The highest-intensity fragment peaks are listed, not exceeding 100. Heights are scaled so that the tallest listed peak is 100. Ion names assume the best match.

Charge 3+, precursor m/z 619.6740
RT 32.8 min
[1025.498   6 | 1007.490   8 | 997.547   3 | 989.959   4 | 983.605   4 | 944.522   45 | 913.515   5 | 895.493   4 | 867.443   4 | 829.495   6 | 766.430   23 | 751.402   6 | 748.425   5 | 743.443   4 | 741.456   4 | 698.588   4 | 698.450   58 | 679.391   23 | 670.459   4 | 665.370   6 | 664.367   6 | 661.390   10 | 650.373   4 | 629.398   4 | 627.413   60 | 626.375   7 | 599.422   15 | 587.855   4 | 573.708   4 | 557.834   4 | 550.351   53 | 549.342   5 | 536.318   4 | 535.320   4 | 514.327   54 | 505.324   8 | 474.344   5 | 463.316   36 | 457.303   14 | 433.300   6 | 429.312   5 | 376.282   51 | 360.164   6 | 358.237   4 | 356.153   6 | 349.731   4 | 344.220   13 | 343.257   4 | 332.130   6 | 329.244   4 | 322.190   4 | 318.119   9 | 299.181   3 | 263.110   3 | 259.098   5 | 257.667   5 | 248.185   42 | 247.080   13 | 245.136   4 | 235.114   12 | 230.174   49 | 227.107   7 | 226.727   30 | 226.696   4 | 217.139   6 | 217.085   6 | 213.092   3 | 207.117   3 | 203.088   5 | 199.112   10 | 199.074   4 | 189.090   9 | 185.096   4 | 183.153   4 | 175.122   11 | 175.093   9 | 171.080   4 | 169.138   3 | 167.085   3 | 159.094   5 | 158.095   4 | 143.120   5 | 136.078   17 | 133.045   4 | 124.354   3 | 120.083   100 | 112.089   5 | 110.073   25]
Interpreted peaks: 120.083 -> imm(F) | 175.093 -> int AM-CO | 189.090 -> int SE-CO | 199.074 -> int SE-H2O | 203.088 -> int AM | 207.117 -> int FS-CO | 217.085 -> int SE | 230.174 -> whole tag | 235.114 -> int FS | 247.080 -> int MD | 263.110 -> int DF | 318.119 -> int AMD | 344.220 -> b1 | 376.282 -> y1 | 429.312 -> a2 | 457.303 -> b2 | 463.316 -> y2 | 514.327 -> b3 | 550.351 -> y3 | 599.422 -> a4 | 627.413 -> b4 | 661.390 -> y4-H2O | 670.459 -> a5 | 679.391 -> y4 | 698.450 -> b5 | 748.425 -> y5-H2O | 766.430 -> y5 | 829.495 -> b6 | 895.493 -> y6-H2O | 944.522 -> b7
Candidate: [+229.1629]-NIGIAMDFSESSK[+229.1629]
ID confidence: very strong, 99%
Elemental formula: C75[13C]8H135N17[15N]2O26S
Calculated monoisotopic mass: 1855.9755 Da
Error: +13.2 ppm
Matched intensity: 65%
Bonds covered: 12 of 12
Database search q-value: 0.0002
Measured neutral mass: 1856.000 Da
Residues whose order the peaks leave open: none

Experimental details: The sample under study is from Arabidopsis thaliana. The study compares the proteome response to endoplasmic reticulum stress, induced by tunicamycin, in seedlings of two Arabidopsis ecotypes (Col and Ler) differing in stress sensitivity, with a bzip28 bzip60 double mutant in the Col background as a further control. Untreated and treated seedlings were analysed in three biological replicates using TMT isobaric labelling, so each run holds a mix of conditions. Conditions of this sample: material: whole seedlings. Protease: trypsin. The fragmentation method was HCD, and the measurements were made on Q Exactive.